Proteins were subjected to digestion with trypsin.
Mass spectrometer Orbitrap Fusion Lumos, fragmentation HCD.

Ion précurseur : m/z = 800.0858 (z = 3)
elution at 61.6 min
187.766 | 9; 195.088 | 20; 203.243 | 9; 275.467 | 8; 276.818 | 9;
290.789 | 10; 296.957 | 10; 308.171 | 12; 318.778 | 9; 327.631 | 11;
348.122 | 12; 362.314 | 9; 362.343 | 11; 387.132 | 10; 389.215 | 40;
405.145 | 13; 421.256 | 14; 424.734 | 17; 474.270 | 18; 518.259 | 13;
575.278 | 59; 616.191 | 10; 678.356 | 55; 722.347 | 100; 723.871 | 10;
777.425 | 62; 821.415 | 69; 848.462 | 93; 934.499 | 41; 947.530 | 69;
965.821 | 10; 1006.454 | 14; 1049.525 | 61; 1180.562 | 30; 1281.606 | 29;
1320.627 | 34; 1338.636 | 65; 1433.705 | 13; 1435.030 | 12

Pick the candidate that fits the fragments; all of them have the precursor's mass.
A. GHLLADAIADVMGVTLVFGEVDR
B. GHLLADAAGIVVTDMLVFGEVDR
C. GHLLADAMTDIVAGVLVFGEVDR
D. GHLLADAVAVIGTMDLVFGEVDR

D

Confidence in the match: 0.99
Fragment annotation:
195.088	b2
308.171	b3
348.122	internal-TMD
389.215	y3
405.145	internal-GTMD
421.256	b4
424.734	b9 2+
474.270	b10 2+
518.259	y4
575.278	y5
678.356	b7
722.347	y6
723.871	b15-H2O 2+
777.425	b8
821.415	y7
848.462	b9
934.499	y8
947.530	b10
1049.525	y9
1180.562	y10
1281.606	y11
1320.627	y12-H2O
1338.636	y12
1433.705	y13-H2O